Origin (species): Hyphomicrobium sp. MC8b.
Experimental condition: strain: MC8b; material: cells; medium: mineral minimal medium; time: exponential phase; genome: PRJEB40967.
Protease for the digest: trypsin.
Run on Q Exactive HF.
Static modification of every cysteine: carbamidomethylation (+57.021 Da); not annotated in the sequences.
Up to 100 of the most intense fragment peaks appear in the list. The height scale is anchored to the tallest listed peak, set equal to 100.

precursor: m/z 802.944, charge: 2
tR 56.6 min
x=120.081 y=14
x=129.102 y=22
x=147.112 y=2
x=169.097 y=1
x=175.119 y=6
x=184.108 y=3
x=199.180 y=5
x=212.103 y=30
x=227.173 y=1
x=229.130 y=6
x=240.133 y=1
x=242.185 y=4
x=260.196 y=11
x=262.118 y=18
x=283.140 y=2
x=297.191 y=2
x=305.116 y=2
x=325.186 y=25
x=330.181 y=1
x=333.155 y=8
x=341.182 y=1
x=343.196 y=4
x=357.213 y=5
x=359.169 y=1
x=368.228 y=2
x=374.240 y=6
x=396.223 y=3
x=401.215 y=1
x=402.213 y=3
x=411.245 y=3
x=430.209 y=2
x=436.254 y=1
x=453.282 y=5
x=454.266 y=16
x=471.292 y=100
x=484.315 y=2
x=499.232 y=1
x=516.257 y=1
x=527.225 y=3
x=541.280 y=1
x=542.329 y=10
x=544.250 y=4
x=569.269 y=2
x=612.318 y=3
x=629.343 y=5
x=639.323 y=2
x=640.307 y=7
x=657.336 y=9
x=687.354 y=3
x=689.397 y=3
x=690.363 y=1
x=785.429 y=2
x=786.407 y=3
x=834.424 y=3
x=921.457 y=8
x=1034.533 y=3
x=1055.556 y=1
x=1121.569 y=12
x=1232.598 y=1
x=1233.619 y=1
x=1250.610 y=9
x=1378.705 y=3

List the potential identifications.
ILKESLSFFEVHR [confident]

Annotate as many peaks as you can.
120.081 imm(F) | 175.119 y1 | 199.180 a2 | 227.173 b2 | 411.245 y3 | 484.315 b4 | 687.354 y5 | 834.424 y6 | 921.457 y7 | 1034.533 y8 | 1121.569 y9 | 1232.598 y10-H2O | 1250.610 y10 | 1378.705 y11

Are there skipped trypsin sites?
1, after K3.

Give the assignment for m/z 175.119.
The peak at m/z 175.119 is the ion y1, which here means the last residue (R), charge 1+.

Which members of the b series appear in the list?
b2 and b4.

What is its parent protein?
Phospho-2-dehydro-3-deoxyheptonate aldolase (SAMN04488557_4138, A0A1I7NWV3, Hyphomicrobium facile), residues 377 to 389.